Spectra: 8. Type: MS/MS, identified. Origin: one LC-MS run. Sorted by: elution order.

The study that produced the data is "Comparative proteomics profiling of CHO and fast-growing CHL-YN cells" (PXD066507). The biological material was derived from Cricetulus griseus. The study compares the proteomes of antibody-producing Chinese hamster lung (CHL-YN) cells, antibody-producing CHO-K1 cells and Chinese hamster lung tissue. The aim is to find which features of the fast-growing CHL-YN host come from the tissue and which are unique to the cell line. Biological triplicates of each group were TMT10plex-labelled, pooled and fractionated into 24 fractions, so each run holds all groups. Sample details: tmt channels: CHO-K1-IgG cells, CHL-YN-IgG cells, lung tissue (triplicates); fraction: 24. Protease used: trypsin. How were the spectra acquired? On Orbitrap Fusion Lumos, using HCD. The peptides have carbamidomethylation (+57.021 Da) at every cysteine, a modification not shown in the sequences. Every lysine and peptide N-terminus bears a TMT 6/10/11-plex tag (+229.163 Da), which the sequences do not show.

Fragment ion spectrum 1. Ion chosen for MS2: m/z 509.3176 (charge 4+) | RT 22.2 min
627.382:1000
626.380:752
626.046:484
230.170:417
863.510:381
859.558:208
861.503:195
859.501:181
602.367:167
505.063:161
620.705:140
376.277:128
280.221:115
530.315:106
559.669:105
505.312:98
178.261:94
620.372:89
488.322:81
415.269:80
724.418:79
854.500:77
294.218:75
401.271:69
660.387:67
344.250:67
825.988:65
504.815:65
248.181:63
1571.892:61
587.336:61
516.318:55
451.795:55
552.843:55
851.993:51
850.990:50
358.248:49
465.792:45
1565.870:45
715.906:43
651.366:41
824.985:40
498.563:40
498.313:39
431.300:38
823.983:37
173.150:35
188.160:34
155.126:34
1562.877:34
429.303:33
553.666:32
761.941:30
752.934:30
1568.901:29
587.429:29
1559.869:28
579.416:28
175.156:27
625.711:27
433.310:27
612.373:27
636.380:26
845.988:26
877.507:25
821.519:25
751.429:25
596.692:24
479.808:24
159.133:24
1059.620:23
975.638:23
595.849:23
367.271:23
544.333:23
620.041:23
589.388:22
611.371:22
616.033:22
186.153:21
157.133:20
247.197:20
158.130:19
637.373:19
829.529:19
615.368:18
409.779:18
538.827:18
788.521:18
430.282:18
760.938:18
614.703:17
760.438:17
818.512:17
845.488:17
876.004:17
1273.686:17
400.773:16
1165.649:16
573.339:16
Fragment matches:
376.277  y1
367.271  y2(2+)
431.300  y3(2+)
975.638  y4
488.322  y4(2+)
552.843  y5(2+)
660.387  y7(2+)
724.418  y8(2+)
587.429  b1
294.218  b1(2+)
358.248  b2(2+)
829.529  b3
415.269  b3(2+)
465.792  b4(2+)
1059.620  b5
530.315  b5(2+)
587.336  b6(2+)
651.366  b7(2+)
553.666  b8(3+)
479.808  y4-NH3(2+)
544.333  y5-NH3(2+)
715.906  y8-NH3(2+)
504.815  precursor-H2O(4+)
505.063  precursor-NH3(4+)
230.170  tag ion
505.312  precursor-NH3(4+) M+1
Peptide matches:
1. KQNTENQKK (0.99)
Mass error: +0.4 ppm

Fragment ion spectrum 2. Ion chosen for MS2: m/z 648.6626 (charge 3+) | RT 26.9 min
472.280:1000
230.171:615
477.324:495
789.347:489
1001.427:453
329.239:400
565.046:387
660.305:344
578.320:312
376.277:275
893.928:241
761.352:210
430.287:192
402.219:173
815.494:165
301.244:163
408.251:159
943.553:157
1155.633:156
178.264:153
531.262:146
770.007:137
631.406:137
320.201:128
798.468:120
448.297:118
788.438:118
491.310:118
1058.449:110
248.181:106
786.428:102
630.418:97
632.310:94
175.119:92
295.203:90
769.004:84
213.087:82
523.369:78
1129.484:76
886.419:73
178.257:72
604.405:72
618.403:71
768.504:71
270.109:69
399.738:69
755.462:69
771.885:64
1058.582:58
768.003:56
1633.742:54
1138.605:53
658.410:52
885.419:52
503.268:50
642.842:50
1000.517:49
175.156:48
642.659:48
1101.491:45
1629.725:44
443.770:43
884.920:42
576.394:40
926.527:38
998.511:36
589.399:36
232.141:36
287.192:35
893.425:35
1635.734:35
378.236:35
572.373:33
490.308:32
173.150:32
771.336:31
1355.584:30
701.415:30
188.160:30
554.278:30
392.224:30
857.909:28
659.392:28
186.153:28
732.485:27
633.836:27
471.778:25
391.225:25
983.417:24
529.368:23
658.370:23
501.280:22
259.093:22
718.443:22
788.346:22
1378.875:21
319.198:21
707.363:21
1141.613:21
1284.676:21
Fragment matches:
175.119  y1
232.141  y2
589.399  y3
295.203  y3(2+)
718.443  y4
815.494  y5
408.251  y5(2+)
443.770  y6(2+)
943.553  y7
472.280  y7(2+)
1058.582  y8
1155.633  y9
578.320  y9(2+)
1284.676  y10
642.842  y10(2+)
707.363  y11(2+)
771.885  y12(2+)
287.192  b1
402.219  b2
531.262  b3
660.305  b4
789.347  b5
1001.427  b7
1058.449  b8
1129.484  b9
1355.584  b11
572.373  y3-NH3
701.415  y4-NH3
798.468  y5-NH3
399.738  y5-NH3(2+)
926.527  y7-NH3
1138.605  y9-NH3
633.836  y10-H2O(2+)
771.336  b5-H2O
983.417  b7-H2O
503.268  a3
632.310  a4
761.352  a5
1101.491  a9
642.659  precursor-H2O(3+)
213.087  int. PD
259.093  int. EE
270.109  int. PDG
230.171  tag ion
Peptide matches:
1. GDEEEPDGAPEKGR (0.99)
Mass error: +1.1 ppm
Source protein: PRKC apoptosis WT1 regulator protein isoform X2 (Pawr, A0A8C2LVC2)
Species: Cricetulus griseus

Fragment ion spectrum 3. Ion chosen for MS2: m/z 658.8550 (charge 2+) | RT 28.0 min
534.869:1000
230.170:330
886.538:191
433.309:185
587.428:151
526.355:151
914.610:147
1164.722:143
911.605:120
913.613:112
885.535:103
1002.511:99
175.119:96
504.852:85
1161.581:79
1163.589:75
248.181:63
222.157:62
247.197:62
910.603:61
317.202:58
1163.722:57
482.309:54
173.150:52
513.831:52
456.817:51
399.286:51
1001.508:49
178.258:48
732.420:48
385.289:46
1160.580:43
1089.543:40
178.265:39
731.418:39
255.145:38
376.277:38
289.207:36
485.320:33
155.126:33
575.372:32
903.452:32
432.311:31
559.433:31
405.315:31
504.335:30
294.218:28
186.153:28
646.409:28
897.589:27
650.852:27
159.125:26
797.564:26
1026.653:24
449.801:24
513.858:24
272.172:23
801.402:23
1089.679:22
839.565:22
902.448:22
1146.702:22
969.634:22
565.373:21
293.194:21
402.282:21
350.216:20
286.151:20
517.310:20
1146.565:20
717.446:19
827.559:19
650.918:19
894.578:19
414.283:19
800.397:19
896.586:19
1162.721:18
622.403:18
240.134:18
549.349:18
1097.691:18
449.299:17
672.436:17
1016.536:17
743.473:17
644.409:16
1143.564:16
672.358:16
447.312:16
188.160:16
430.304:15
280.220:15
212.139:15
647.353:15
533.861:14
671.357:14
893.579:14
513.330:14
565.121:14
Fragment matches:
175.119  y1
517.310  y4
903.452  y7
317.202  b1
671.357  b4
800.397  b5
286.151  y2-NH3
289.207  a1
230.170  tag ion
Peptide matches:
1. SPQEETLQR (0.90)
Mass error: +1.5 ppm
Source protein: Rho guanine nucleotide exchange factor 2 (Arhgef2, G3HGA3)
Species: Cricetulus griseus

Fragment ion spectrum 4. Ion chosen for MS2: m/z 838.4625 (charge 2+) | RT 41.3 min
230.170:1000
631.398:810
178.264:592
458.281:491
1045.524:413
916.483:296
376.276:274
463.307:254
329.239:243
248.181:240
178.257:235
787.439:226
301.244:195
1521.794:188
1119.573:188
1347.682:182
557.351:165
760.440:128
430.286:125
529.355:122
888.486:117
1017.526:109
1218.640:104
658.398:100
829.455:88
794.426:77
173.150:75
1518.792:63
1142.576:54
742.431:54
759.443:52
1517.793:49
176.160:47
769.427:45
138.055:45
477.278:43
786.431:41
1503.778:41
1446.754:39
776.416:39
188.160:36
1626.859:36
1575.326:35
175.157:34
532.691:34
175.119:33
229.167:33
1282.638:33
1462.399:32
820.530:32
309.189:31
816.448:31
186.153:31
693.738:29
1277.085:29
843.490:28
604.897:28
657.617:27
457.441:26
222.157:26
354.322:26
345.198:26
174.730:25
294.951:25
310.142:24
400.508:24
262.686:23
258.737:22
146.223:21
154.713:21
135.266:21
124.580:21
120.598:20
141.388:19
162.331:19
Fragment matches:
376.276  y1
463.307  y2
631.398  y4
760.440  y5
1119.573  y8
1218.640  y9
1347.682  y10
329.239  b1
458.281  b2
557.351  b3
658.398  b4
787.439  b5
916.483  b6
1045.524  b7
1142.576  b8
742.431  y5-H2O
769.427  b5-H2O
1282.638  b10-H2O
301.244  a1
430.286  a2
529.355  a3
759.443  a5
888.486  a6
1017.526  a7
829.455  precursor-H2O(2+)
230.170  tag ion
Peptide matches:
1. VEVTEEEPASK (0.99)
Mass error: +1.4 ppm

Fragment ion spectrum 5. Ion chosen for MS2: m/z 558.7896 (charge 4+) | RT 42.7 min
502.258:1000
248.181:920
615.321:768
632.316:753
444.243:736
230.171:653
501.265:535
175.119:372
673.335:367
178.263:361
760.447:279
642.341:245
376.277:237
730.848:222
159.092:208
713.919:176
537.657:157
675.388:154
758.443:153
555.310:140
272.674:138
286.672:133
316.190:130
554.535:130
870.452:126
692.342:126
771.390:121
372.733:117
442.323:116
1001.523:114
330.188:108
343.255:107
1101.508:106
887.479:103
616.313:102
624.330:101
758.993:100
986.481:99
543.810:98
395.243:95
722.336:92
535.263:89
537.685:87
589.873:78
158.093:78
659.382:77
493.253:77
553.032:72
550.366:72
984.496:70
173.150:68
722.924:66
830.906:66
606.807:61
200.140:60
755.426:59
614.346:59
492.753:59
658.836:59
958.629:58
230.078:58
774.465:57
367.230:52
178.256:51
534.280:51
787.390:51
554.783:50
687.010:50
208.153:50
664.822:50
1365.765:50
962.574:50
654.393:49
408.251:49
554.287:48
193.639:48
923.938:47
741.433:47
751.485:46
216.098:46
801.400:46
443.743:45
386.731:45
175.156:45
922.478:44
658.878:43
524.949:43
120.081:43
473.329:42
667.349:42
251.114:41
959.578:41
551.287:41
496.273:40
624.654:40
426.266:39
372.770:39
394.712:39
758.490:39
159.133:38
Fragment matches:
175.119  y1
535.263  y4
632.316  y5
394.712  y6(2+)
502.258  y8(2+)
616.313  y10(2+)
673.335  y11(2+)
730.848  y12(2+)
787.390  y13(2+)
830.906  y14(2+)
923.938  y16(2+)
193.639  b1(2+)
286.672  b3(2+)
330.188  b4(2+)
386.731  b5(2+)
887.479  b6
444.243  b6(2+)
1001.523  b7
501.265  b7(2+)
615.321  b9(2+)
658.836  b10(2+)
534.280  b12(3+)
624.654  b15(3+)
158.093  y1-NH3
771.390  y6-NH3
986.481  y8-NH3
493.253  y8-H2O(2+)
1101.508  y9-NH3
664.822  y11-NH3(2+)
722.336  y12-NH3(2+)
426.266  b2-NH3
555.310  b3-NH3
642.341  b4-NH3
755.426  b5-NH3
870.452  b6-NH3
984.496  b7-NH3
492.753  b7-NH3(2+)
606.807  b9-NH3(2+)
554.287  precursor-H2O(4+)
554.535  precursor-NH3(4+)
216.098  int. SQ
230.078  int. DN
159.092  W immonium
230.171  tag ion
554.783  precursor-NH3(4+) M+1
Peptide matches:
1. RGESLDNLDSQRPSSWR (0.99)
Mass error: +2.1 ppm

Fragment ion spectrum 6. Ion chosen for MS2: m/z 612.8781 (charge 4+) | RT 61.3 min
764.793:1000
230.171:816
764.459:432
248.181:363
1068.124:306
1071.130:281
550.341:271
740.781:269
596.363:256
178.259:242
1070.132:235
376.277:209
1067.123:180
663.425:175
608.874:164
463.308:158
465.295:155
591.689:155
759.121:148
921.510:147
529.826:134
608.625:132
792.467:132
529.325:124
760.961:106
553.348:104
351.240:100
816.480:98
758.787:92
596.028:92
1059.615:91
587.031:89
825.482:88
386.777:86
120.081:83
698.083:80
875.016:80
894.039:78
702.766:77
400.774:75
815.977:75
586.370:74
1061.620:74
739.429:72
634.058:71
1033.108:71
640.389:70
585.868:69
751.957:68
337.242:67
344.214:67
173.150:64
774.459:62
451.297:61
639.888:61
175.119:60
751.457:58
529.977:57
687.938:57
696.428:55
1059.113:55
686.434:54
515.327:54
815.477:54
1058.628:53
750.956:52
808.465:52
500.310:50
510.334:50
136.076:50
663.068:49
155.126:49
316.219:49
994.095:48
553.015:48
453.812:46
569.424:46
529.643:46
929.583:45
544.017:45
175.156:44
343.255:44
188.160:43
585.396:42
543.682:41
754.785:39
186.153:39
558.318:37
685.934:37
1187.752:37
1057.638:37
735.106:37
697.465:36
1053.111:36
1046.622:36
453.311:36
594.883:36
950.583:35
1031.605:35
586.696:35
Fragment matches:
376.277  y1
463.308  y2
550.341  y3
663.425  y4
792.467  y5
921.510  y6
639.888  y7(2+)
696.428  y8(2+)
344.214  b1
351.240  b2(2+)
400.774  b3(2+)
929.583  b4
465.295  b4(2+)
1057.638  b5
529.325  b5(2+)
585.868  b6(2+)
553.015  b8(3+)
596.028  b9(3+)
774.459  y5-H2O
751.457  y9-H2O(2+)
815.977  y10-H2O(2+)
316.219  a1
608.625  precursor-NH3(4+)
230.171  tag ion
529.826  b5(2+) M+1
586.370  b6(2+) M+1
608.874  precursor-NH3(4+) M+1
640.389  y7(2+) M+1
751.957  y9-H2O(2+) M+1
816.480  y10-H2O(2+) M+1
Peptide matches:
1. NKVEQLKEELSSK (0.99)
Mass error: +2.5 ppm
Source protein: ELKS/RAB6-interacting/CAST family member 1 (Erc1, A0A8C2LJ59)
Species: Cricetulus griseus

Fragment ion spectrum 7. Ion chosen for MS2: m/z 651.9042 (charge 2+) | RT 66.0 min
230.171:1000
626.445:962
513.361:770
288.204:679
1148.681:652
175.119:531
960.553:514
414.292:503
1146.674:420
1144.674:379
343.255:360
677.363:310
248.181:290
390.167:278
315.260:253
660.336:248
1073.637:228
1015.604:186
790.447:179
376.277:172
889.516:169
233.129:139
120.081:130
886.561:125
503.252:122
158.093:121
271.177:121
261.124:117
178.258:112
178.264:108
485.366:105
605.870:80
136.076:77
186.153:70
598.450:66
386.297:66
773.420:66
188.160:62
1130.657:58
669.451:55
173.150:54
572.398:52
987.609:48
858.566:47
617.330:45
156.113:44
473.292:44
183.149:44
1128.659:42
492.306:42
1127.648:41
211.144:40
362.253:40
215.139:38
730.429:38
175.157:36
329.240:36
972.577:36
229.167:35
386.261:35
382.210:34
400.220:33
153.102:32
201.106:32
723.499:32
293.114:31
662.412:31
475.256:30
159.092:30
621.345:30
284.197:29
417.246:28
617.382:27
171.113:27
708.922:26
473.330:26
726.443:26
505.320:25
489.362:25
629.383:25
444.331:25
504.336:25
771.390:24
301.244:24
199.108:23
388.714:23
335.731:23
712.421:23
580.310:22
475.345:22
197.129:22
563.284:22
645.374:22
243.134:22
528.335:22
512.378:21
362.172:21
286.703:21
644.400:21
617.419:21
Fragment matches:
175.119  y1
288.204  y2
417.246  y3
580.310  y4
677.363  y5
790.447  y6
889.516  y7
960.553  y8
343.255  b1
414.292  b2
513.361  b3
626.445  b4
723.499  b5
886.561  b6
1015.604  b7
158.093  y1-NH3
271.177  y2-NH3
400.220  y3-NH3
563.284  y4-NH3
660.336  y5-NH3
773.420  y6-NH3
315.260  a1
386.297  a2
485.366  a3
598.450  a4
858.566  a6
987.609  a7
171.113  int. AV
183.149  int. LP-CO
211.144  int. LP
215.139  int. EL-CO
233.129  int. PY-CO
243.134  int. EL
261.124  int. PY
284.197  int. AVL
293.114  int. YE
390.167  int. PYE
503.252  int. LPYE
136.076  Y immonium
230.171  tag ion
Peptide matches:
1. LAVLPYELR (0.99)
Mass error: +2.2 ppm

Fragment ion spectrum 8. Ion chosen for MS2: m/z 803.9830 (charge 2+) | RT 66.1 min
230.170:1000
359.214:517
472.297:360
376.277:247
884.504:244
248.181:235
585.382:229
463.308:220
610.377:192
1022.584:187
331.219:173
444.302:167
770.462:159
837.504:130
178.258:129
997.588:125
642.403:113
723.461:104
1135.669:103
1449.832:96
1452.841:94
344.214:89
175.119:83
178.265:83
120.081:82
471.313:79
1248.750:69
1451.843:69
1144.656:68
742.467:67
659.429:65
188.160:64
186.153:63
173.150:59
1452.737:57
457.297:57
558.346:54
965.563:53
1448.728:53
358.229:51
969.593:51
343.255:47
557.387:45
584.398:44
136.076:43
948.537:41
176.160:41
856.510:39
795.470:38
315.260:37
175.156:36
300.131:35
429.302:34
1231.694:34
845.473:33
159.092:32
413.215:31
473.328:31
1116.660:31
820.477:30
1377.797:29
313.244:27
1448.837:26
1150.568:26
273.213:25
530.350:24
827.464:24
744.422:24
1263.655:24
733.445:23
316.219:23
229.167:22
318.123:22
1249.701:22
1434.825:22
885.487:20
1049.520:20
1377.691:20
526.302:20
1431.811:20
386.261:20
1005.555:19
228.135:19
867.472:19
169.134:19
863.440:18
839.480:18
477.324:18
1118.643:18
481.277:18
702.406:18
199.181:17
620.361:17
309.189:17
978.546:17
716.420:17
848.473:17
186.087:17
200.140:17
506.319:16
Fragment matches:
376.277  y1
463.308  y2
610.377  y3
723.461  y4
837.504  y5
965.563  y6
1022.584  y7
1135.669  y8
1248.750  y9
359.214  b1
472.297  b2
585.382  b3
642.403  b4
770.462  b5
884.504  b6
997.588  b7
1144.656  b8
1231.694  b9
820.477  y5-NH3
948.537  y6-NH3
1005.555  y7-NH3
1118.643  y8-NH3
867.472  b6-NH3
331.219  a1
444.302  a2
557.387  a3
742.467  a5
856.510  a6
969.593  a7
1116.660  a8
795.470  precursor-NH3(2+)
186.087  int. GQ
200.140  int. NL-CO
228.135  int. NL
300.131  int. GQN
413.215  int. LGQN
120.081  F immonium
230.170  tag ion
Peptide matches:
1. EILGQNLFSK (0.99)
Mass error: +1.2 ppm